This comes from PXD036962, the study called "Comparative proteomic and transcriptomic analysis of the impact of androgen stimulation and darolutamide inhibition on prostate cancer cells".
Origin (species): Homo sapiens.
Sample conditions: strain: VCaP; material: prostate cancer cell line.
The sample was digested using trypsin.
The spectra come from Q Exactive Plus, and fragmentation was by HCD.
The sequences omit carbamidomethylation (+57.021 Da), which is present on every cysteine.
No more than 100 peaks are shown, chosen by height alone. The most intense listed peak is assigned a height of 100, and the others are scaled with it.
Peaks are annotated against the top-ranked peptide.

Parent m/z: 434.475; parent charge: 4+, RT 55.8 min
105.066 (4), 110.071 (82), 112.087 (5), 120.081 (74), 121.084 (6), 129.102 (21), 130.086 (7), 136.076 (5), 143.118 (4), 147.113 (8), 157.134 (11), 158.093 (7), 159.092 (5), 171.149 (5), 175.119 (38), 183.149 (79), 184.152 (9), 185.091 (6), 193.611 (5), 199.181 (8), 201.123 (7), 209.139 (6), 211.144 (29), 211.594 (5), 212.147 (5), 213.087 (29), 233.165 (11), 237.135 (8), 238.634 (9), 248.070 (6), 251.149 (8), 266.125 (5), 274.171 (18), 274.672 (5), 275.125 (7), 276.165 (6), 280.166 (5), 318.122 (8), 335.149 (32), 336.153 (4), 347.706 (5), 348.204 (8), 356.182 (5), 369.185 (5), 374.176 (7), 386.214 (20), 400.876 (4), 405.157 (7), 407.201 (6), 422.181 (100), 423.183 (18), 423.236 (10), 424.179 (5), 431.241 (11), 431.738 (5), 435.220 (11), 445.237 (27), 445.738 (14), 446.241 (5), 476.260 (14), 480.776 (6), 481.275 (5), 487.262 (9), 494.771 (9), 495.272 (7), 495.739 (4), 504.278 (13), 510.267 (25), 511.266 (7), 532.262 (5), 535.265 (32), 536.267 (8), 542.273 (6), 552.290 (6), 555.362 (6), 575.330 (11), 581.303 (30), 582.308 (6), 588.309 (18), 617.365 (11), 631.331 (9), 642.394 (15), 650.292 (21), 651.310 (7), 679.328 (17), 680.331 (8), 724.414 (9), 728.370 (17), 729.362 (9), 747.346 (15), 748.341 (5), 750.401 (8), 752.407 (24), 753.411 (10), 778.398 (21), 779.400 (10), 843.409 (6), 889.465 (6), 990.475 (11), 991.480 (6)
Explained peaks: {"175.119": "y1", "335.149": "y2", "422.181": "y3", "211.594": "y3 2+", "535.265": "y4", "650.292": "y5", "747.346": "y6", "374.176": "y6 2+", "211.144": "b2", "752.407": "b7", "889.465": "b8", "445.237": "b8 2+", "494.771": "b9 2+", "400.876": "b11 3+", "158.093": "y1-NH3", "318.122": "y2-NH3", "405.157": "y3-NH3", "183.149": "a2", "724.414": "a7", "185.091": "int. PD-CO", "201.123": "int. SL", "209.139": "int. HV-CO", "213.087": "int. PD", "237.135": "int. HV", "248.070": "int. SC", "251.149": "int. LH", "275.125": "int. HH", "110.071": "H immonium", "112.087": "R-NH3 immonium", "120.081": "F immonium", "121.084": "F immonium iso1", "184.152": "a2 iso1", "212.147": "b2 iso1", "336.153": "y2 iso1", "423.183": "y3 iso1", "445.738": "b8 2+ iso1", "446.241": "b8 2+ iso2", "495.272": "b9 2+ iso1", "536.267": "y4 iso1", "753.411": "b7 iso1"}
Likeliest peptide: PIFGSLHHVPDLSCR (99%)
Modifications: only the fixed ones; Calculated monoisotopic mass: 1733.8672 Da; Intensity explained: 58%; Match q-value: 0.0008; Protein: Serine/threonine-protein kinase Nek9 (NEK9, Q8TD19); Organism: Homo sapiens